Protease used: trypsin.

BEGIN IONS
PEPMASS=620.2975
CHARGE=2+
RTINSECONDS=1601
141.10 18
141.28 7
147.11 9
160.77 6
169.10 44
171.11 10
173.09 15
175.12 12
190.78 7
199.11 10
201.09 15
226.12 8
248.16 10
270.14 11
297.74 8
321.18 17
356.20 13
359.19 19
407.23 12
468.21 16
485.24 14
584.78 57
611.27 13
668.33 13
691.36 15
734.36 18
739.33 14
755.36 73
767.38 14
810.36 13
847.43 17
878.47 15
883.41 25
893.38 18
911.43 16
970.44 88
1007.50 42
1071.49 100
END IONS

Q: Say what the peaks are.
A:
- 141.10: a_2
- 147.11: y_1
- 169.10: b_2
- 171.11: int(PT-CO)
- 199.11: int(PT)
- 270.14: b_3
- 321.18: y_3
- 468.21: y_4
- 485.24: b_5
- 584.78: y_11(2+)
- 668.33: y_6
- 691.36: y_7-CH4SO
- 755.36: y_7
- 883.41: y_8
- 970.44: y_9
- 1007.50: y_10-CH4SO
- 1071.49: y_10

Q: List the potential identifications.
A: APTSQSTVM(+15.99)SSK
Confidence in the match: almost certain, 99%

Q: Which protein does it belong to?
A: Eukaryotic translation initiation factor 4G (EIF4G, Q76E23), residues 130 to 141; it is shared, with other genes numbering 4.

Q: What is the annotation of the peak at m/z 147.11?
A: The annotation at m/z 147.11 is y_1, which stands for the last residue (K), charge 1+.